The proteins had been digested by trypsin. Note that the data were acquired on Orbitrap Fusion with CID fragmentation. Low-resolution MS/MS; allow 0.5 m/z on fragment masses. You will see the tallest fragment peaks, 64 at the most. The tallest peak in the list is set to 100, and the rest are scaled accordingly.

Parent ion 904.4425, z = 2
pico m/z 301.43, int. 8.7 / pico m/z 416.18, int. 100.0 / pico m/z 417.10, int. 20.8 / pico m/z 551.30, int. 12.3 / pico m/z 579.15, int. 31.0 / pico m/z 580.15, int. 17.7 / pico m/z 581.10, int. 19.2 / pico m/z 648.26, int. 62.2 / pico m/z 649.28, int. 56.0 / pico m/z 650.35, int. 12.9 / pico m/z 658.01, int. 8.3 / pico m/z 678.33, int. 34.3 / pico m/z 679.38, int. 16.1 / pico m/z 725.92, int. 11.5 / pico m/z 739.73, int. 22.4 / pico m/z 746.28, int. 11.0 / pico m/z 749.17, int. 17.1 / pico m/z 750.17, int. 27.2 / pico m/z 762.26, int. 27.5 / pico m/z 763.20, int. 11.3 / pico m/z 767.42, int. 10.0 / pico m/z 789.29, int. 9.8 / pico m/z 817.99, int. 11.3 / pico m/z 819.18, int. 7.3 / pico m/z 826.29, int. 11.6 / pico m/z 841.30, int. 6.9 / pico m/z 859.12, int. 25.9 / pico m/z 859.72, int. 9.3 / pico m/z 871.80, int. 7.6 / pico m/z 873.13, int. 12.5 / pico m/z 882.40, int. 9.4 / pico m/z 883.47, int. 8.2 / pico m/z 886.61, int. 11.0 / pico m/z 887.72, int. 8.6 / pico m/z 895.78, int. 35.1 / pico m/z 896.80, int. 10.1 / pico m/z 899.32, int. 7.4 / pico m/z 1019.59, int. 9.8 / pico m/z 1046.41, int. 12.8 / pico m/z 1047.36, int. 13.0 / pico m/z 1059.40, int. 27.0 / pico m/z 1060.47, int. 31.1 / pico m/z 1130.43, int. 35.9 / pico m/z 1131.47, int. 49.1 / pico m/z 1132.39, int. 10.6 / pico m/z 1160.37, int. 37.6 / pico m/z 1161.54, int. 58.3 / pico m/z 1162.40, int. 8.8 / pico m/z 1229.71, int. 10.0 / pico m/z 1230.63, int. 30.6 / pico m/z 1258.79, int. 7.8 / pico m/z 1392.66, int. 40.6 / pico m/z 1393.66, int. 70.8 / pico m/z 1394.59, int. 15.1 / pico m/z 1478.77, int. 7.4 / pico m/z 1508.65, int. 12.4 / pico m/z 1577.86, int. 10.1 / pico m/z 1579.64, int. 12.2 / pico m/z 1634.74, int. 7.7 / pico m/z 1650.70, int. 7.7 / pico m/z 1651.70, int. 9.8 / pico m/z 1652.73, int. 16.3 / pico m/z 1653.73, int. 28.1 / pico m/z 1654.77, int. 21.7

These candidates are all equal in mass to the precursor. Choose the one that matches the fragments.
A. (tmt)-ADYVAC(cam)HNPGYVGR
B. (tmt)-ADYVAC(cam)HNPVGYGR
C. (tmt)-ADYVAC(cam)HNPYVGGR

A; (tmt)-ADYVAC(cam)HNPGYVGR.

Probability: 99%
Peak identities:
  416.18 b2
  417.10 b2 M+1
  551.30 y5 or a3
  579.15 b3
  648.26 y6
  678.33 b4
  679.38 b4 M+1
  762.26 y7
  763.20 y7 M+1
  882.40 y8-NH3
  895.78 precursor-H2O++
  899.32 y8
  1046.41 b7
  1059.40 y9
  1130.43 y10
  1160.37 b8
  1392.66 y12